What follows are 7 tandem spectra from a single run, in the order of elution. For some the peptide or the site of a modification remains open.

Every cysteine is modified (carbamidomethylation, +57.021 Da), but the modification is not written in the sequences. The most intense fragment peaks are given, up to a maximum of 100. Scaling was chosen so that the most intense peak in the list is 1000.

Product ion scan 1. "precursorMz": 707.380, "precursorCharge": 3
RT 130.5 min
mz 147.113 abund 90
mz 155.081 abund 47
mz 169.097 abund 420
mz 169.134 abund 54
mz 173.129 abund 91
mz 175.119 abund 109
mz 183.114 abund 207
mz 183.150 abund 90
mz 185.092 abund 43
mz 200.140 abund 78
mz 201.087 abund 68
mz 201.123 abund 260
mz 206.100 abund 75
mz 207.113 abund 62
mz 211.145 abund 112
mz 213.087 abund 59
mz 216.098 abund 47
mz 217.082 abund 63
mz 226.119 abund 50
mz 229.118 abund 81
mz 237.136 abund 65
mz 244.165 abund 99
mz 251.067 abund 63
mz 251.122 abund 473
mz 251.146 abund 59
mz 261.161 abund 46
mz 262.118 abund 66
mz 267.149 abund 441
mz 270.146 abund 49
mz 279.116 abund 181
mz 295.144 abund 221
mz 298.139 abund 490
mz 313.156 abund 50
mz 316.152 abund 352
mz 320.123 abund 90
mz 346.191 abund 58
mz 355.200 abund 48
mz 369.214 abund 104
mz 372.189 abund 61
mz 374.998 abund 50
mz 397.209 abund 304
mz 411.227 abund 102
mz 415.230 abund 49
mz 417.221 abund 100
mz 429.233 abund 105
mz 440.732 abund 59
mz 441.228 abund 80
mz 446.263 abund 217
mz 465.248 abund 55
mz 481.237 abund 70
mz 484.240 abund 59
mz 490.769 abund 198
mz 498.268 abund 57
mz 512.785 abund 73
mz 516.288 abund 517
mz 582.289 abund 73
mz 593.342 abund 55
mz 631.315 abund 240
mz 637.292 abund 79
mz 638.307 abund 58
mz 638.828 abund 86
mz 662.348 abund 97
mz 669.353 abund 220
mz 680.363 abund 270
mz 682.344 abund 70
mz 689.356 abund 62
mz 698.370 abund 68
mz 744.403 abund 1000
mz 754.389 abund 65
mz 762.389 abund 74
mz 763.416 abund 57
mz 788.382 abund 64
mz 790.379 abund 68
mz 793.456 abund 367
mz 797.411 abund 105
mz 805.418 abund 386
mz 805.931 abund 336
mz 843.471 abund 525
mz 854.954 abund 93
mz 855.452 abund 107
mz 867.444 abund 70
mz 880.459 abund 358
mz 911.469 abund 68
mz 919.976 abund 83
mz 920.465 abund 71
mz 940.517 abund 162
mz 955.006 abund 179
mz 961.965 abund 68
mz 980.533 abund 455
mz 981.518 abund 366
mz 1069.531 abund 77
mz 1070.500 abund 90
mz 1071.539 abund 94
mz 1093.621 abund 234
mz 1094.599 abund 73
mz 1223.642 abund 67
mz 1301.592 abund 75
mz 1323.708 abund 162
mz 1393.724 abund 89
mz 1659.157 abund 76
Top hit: IPAEVSQATELHVLDVAGNR selected as M+1 - 90%
Fragment matches: {"y1": 175.12, "y4": 417.22, "y5": 516.29, "y6": 631.32, "y7": 744.40, "y8": 843.47, "y9": 980.53, "y9^2": 490.77, "y10": 1093.62, "y12": 1323.71, "y12^2": 662.35, "y15^2": 805.42, "y16^2": 854.95, "y18^2": 955.01, "y19^3": 669.35, "b2": 211.15, "b4": 411.23, "b12^2": 638.83, "y13-NH3^2": 689.36, "a2": 183.15, "internal PAE": 298.14, "internal EVS": 316.15, "internal PAEV": 397.21, "internal HVLD": 465.25, "internal PAEVS": 484.24, "y16^2+i": 855.45}

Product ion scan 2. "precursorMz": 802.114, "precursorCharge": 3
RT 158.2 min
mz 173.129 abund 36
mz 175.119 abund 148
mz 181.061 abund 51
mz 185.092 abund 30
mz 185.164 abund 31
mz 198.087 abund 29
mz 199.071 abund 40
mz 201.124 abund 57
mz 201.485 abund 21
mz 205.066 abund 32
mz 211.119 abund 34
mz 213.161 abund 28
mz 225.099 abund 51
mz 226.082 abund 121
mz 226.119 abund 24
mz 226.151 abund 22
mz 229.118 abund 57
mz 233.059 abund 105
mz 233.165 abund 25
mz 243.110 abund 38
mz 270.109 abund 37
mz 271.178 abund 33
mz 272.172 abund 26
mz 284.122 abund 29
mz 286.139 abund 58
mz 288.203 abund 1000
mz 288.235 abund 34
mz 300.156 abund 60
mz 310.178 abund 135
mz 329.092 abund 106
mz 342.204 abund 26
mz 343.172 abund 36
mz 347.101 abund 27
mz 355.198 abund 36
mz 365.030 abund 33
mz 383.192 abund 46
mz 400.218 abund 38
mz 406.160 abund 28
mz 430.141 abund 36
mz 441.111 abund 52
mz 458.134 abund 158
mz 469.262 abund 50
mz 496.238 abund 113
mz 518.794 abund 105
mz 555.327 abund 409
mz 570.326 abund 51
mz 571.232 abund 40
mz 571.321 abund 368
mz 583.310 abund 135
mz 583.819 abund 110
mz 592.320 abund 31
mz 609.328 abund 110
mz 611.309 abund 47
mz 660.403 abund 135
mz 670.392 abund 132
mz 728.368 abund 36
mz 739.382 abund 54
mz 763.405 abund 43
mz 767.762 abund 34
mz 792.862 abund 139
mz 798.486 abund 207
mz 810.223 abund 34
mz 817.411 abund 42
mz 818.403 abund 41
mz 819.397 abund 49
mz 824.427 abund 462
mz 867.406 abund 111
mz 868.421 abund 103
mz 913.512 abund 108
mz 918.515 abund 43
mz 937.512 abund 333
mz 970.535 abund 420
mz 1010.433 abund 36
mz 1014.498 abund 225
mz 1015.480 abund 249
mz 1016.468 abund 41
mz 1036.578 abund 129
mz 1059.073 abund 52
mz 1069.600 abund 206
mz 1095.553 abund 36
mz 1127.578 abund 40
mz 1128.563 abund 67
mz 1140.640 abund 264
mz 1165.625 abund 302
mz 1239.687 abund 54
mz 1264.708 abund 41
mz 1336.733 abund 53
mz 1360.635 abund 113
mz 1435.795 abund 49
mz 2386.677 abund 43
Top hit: ARDIVPGDIVEVAVGDKVPADLR - 50%; alternatively ARDIVPGDIVEVAVGDKVPADIR - 50%
Leucine and isoleucine cannot be told apart here.
Fragment matches, assuming the first: {"y1": 175.12, "y2": 288.20, "y5": 571.32, "y6": 670.39, "y7": 798.49, "y8": 913.51, "y9": 970.54, "y10": 1069.60, "y11": 1140.64, "b3": 343.17, "b5": 555.33, "b8": 824.43, "b9": 937.51, "b9^2": 469.26, "b10": 1036.58, "b10^2": 518.79, "b11": 1165.63, "b11^2": 583.31, "b12": 1264.71, "b21^2": 1059.07, "y2-NH3": 271.18, "b2-NH3": 211.12, "internal IV-CO": 185.16, "internal DI-CO": 201.12, "internal IV": 213.16, "internal DI": 229.12, "internal PGD": 270.11, "internal PAD": 284.12, "internal GDI": 286.14, "internal EVA": 300.16, "internal IVE": 342.20, "internal PGDI": 383.19, "internal VGDK": 400.22, "internal PGDIVE": 611.31}

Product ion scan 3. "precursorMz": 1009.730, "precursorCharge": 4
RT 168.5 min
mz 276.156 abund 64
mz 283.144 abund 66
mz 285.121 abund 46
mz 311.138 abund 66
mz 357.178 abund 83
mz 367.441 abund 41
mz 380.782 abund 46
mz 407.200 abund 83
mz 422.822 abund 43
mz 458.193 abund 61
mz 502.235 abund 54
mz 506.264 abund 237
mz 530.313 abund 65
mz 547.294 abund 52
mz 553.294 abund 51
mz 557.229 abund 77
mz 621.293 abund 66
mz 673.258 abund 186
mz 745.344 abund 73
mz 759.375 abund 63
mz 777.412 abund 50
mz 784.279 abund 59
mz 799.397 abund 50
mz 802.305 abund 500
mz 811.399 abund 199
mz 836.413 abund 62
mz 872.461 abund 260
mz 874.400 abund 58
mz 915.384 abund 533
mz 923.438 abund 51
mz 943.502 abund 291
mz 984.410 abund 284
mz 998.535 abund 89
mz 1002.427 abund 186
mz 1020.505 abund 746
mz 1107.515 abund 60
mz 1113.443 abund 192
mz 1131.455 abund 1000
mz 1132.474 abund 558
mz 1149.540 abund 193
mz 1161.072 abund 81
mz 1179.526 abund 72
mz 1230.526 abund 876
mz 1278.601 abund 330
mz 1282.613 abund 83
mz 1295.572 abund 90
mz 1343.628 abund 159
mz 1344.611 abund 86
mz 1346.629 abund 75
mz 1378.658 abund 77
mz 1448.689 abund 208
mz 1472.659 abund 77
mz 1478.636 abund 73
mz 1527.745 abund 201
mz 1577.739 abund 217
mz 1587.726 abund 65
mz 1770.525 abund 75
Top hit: HSGFEDELSEVLENQSSQAELKEAVEEPSSKDVMEK selected as M+1 - 80%
Fragment matches: {"y2": 276.16, "y3": 407.20, "y4": 506.26, "y5": 621.29, "y7": 836.41, "y8": 923.44, "y9": 1020.51, "y10": 1149.54, "y11": 1278.60, "y13": 1448.69, "y14": 1577.74, "y21^2": 1161.07, "y24^2": 1346.63, "b6": 673.26, "b7": 802.31, "b8": 915.38, "b8^2": 458.19, "b9": 1002.43, "b10": 1131.46, "b11": 1230.53, "b12": 1343.63, "b13": 1472.66, "y9-NH3^2": 502.24, "b7-H2O": 784.28, "b9-H2O": 984.41, "b10-H2O": 1113.44, "b10-H2O^2": 557.23, "internal LEN": 357.18}

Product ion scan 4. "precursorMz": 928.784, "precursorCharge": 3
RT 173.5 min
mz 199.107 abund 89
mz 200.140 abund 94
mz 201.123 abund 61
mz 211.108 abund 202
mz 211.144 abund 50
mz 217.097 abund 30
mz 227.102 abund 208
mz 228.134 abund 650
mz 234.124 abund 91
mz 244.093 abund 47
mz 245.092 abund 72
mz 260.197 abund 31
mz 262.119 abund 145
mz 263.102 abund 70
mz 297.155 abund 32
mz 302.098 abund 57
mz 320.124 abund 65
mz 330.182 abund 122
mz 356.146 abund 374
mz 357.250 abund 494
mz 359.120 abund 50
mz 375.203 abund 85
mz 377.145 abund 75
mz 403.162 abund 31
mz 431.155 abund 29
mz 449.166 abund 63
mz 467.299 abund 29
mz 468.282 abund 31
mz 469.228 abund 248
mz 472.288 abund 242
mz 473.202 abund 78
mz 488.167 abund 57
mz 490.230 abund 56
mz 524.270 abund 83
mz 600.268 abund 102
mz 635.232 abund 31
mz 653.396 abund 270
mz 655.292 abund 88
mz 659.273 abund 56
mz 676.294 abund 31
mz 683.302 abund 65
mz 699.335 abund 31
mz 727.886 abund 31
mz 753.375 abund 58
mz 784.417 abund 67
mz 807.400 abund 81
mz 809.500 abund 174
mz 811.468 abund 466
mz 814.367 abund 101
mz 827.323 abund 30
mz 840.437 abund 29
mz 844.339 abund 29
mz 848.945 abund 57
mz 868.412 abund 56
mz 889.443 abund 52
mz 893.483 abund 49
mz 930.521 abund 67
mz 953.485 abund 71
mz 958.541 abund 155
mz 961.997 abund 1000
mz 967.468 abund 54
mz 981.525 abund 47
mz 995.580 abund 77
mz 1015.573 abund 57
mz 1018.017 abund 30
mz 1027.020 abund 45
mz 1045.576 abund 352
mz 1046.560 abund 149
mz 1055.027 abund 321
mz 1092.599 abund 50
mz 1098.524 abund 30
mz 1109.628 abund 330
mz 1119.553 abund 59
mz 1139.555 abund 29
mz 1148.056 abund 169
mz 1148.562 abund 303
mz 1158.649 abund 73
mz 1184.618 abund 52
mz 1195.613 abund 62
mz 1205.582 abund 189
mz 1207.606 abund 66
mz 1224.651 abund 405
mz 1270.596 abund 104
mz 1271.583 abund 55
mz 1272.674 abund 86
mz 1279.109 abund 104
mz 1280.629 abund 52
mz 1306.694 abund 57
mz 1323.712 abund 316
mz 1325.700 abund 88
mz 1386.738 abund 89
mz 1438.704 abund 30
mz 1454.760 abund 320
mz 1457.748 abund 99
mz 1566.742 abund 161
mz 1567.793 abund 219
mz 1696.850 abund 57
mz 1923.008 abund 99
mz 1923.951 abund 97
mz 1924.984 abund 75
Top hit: LNFN(+0.98)GEGEPEELMVDNWRPAQPLK - 99%
Fragment matches: {"y2": 260.20, "y3": 357.25, "y6": 653.40, "y7": 809.50, "y8": 995.58, "y9": 1109.63, "y10": 1224.65, "y11": 1323.71, "y12": 1454.76, "y12^2": 727.89, "y13^2": 784.42, "y14^2": 848.95, "y16^2": 962.00, "y18^2": 1055.03, "y19^2": 1119.55, "y20^2": 1148.06, "y21^2": 1205.58, "y22^2": 1279.11, "b2": 228.13, "b3": 375.20, "b4": 490.23, "b6": 676.29, "y4-H2O": 467.30, "y4-NH3": 468.28, "y9-NH3": 1092.60, "y11-NH3": 1306.69, "y14-NH3^2": 840.44, "y16-NH3^2": 953.49, "y20-NH3^2": 1139.56, "y22-NH3^2": 1270.60, "b2-NH3": 211.11, "b4-NH3": 473.20, "b6-NH3": 659.27, "b8-H2O": 844.34, "a2": 200.14, "internal EP-CO": 199.11, "internal PL": 211.14, "internal EP": 227.10, "internal NF-CO": 234.12, "internal GEG": 244.09, "internal NF": 262.12, "internal FN(+0.98)": 263.10, "internal PAQ": 297.16, "internal N(+0.98)GE": 302.10, "internal FN(+0.98)G": 320.12, "internal EPE": 356.15, "internal N(+0.98)GEG": 359.12, "internal NFN(+0.98)": 377.15, "internal FN(+0.98)GE": 449.17, "internal PEEL": 469.23, "internal PEELM": 600.27, "internal PEELMV": 699.34, "y20^2+i": 1148.56}

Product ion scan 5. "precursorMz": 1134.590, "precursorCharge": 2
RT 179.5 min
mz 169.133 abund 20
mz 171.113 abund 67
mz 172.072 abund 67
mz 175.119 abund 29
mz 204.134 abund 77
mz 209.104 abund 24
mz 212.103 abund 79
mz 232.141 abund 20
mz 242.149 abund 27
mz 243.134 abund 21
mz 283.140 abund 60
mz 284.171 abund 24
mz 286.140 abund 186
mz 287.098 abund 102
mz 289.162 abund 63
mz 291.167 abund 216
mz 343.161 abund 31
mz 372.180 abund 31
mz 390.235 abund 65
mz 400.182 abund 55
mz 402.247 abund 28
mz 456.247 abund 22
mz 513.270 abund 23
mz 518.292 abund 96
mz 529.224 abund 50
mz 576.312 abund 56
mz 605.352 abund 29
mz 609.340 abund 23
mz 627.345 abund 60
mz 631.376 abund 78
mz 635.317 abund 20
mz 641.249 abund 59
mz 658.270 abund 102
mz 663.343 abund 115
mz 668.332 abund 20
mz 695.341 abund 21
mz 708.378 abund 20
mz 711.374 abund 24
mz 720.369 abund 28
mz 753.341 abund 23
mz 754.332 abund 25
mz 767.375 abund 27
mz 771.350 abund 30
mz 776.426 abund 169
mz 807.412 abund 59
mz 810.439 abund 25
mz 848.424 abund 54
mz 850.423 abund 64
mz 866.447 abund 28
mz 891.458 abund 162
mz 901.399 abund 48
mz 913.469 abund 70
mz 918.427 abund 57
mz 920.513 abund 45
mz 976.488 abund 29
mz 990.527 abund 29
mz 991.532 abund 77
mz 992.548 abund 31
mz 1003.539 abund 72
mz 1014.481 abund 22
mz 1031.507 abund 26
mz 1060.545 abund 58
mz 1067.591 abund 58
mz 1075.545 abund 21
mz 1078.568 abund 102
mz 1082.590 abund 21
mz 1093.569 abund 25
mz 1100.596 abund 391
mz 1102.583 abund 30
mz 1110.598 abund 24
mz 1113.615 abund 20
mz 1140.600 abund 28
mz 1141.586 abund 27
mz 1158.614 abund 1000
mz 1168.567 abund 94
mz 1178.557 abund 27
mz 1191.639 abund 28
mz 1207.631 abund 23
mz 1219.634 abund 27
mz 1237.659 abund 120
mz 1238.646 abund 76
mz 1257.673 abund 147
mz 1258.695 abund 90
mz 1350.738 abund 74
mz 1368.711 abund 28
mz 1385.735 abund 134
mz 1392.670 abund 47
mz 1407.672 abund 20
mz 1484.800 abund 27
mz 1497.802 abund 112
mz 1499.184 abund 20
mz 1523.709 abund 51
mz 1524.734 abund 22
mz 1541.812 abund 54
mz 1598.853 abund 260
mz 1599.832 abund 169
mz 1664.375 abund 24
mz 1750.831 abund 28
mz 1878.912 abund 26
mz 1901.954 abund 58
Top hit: GLDLGGR(+0.98)GGVQVPAVDISSSLGGR - 90%
Fragment matches: {"y1": 175.12, "y2": 232.14, "y3": 289.16, "y4": 402.25, "y6": 576.31, "y7": 663.34, "y8": 776.43, "y9": 891.46, "y10": 990.53, "y12": 1158.61, "y13": 1257.67, "y14": 1385.74, "y15": 1484.80, "y16": 1541.81, "y17": 1598.85, "b2": 171.11, "b3": 286.14, "b5": 456.25, "b6": 513.27, "b12": 1110.60, "b13": 1207.63, "y12-H2O": 1140.60, "y12-NH3": 1141.59, "y14-NH3": 1368.71, "b9-NH3": 767.38, "b10-NH3": 866.45, "b12-NH3": 1093.57, "a12": 1082.59, "internal DLGG": 343.16}
Probably mixed in: NGDLEEIFLHPGESVIQVSGK (2+), giving b2 172.07, y2 204.13, b3 287.10, y3 291.17, y4 390.24, b4 400.18, y5 518.29, b5 529.22, y6 631.38, b6 658.27, b7 771.35, b8 918.43, y10 1003.54, b9 1031.51, y11 1100.60, b10 1168.57, y12 1237.66, y13 1350.74, y14 1497.80

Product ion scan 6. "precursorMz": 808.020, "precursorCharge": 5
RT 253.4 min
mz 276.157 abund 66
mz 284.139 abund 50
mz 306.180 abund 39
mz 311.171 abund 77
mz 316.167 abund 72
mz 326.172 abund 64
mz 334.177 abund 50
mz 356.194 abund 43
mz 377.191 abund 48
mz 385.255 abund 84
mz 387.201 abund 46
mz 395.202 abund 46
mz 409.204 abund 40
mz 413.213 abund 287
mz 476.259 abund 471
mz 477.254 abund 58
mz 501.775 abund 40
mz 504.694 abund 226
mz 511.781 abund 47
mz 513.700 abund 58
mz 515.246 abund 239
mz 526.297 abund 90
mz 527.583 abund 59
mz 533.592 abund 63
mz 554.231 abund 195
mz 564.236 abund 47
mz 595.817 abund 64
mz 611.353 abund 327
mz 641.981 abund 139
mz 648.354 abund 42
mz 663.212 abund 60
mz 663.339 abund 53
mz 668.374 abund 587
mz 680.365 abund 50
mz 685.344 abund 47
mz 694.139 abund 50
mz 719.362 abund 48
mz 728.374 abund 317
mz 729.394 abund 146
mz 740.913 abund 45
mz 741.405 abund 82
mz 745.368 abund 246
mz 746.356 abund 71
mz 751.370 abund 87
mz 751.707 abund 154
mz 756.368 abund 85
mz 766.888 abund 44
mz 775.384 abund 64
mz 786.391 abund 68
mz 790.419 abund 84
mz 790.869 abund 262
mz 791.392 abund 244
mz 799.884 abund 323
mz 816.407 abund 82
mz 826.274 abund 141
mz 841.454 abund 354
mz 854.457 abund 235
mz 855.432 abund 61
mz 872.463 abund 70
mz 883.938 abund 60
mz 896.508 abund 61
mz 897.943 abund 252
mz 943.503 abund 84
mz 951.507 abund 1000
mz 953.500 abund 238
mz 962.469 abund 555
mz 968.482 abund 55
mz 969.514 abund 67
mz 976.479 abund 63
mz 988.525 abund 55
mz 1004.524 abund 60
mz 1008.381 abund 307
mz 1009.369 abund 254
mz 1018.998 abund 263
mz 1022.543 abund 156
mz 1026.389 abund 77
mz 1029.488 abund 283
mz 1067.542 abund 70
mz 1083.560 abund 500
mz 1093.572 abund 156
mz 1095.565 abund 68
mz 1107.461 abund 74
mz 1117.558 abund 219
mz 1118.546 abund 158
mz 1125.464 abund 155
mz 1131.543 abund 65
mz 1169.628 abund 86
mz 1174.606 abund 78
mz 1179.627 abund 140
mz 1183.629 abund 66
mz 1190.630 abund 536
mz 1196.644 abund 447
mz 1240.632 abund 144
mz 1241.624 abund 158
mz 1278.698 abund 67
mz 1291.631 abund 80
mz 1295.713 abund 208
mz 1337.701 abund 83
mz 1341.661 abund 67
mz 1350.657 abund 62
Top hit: VFEKHDQDRDGALSPVELQSLFSVFPAAPWGPELPR selected as M+1 - 90%
Fragment matches: {"y3": 385.26, "y5": 611.35, "y5^2": 306.18, "y6": 668.37, "y7": 854.46, "y8": 951.51, "y8^2": 476.26, "y9": 1022.54, "y9^2": 511.78, "y10": 1093.57, "y11": 1190.63, "y11^2": 595.82, "y12": 1337.70, "b6": 756.37, "b14^2": 799.88, "b14^3": 533.59, "b16^2": 897.94, "b17^2": 962.47, "b17^3": 641.98, "b18^2": 1019.00, "b20^3": 751.37, "b32^3": 1174.61, "y6-NH3^2": 326.17, "y9-H2O": 1004.52, "b14-H2O^2": 790.87, "b20-H2O^2": 1117.56, "b23-NH3^2": 1291.63, "a6": 728.37, "internal PW": 284.14, "internal FPA": 316.17, "internal FSV": 334.18, "internal EKH-H2O": 377.19, "internal FPAA": 387.20, "internal EKH": 395.20, "b20^3+i": 751.71}

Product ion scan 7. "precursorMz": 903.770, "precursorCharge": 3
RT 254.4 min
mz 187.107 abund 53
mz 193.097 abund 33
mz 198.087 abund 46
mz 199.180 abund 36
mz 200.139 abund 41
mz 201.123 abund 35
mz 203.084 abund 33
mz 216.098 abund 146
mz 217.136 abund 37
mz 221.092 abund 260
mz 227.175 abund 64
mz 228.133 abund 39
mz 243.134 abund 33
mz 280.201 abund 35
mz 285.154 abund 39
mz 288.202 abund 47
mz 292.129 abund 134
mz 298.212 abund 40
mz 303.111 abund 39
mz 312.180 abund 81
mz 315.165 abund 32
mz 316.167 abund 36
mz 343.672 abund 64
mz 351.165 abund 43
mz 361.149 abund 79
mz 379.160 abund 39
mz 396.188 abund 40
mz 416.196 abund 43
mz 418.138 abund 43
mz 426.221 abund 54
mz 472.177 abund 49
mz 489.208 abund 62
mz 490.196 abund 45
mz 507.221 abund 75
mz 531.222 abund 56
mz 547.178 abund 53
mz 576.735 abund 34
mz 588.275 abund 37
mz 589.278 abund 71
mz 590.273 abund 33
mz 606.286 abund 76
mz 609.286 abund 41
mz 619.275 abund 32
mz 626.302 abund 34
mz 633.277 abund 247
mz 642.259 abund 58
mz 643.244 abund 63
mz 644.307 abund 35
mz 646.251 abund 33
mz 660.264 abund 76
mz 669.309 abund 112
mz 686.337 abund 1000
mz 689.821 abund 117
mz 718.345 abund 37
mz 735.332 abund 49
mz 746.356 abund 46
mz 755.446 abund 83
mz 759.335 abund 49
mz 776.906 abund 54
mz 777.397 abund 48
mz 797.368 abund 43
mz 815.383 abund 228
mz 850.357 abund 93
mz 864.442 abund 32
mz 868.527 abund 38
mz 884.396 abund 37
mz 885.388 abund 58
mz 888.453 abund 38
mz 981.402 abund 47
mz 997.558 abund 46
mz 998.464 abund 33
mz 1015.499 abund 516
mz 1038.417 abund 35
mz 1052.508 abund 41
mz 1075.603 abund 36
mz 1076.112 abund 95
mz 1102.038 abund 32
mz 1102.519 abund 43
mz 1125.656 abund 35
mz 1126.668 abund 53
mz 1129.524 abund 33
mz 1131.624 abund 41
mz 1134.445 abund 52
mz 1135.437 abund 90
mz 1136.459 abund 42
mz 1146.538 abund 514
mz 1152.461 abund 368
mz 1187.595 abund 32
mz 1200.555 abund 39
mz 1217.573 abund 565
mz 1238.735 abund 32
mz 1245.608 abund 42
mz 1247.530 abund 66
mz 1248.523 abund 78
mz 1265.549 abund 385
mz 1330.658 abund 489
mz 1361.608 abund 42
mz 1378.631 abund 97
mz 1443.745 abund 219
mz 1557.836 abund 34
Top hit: YGASQVEDMGNIILAMISEPYNHR selected as M+1 - 90%
Fragment matches: {"y2": 312.18, "y3": 426.22, "y4": 589.28, "y5": 686.34, "y5^2": 343.67, "y6": 815.38, "y8": 1015.50, "y9": 1146.54, "y10": 1217.57, "y10^2": 609.29, "y11": 1330.66, "y12": 1443.75, "y15^2": 864.44, "b2": 221.09, "b3": 292.13, "b4": 379.16, "b5": 507.22, "b6": 606.29, "b7": 735.33, "b8": 850.36, "b9": 981.40, "b10": 1038.42, "b11": 1152.46, "b12": 1265.55, "b13": 1378.63, "y5-NH3": 669.31, "y6-H2O": 797.37, "y7-H2O": 884.40, "y7-NH3": 885.39, "y8-NH3": 998.46, "y9-NH3": 1129.52, "y10-NH3": 1200.56, "b2-H2O": 203.08, "b4-H2O": 361.15, "b5-H2O": 489.21, "b5-NH3": 490.20, "b6-H2O": 588.28, "b11-H2O": 1134.45, "b11-NH3": 1135.44, "b12-H2O": 1247.53, "b12-NH3": 1248.52, "b13-NH3": 1361.61, "a2": 193.10, "a4": 351.17, "internal SQ-H2O": 198.09, "internal II-CO": 199.18, "internal QV-CO": 200.14, "internal IS": 201.12, "internal SQ": 216.10, "internal II": 227.18, "internal QV": 228.13, "internal GNI": 285.15, "internal ILA": 298.21, "internal MGN": 303.11, "internal SQV": 315.17, "internal LAM": 316.17, "internal MGNI": 416.20, "internal DMGN": 418.14}

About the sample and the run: Species: Homo sapiens. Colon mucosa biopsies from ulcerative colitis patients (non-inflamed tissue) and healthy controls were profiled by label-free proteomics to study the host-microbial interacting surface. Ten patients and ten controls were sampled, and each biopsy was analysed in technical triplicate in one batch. Sample details: material: colon mucosa biopsy (sigmoid); clinical group: healthy control; method: nanoLC C18, Q Exactive Plus, positive DDA, label-free. Digestion: trypsin. Note that fragmentation was by HCD.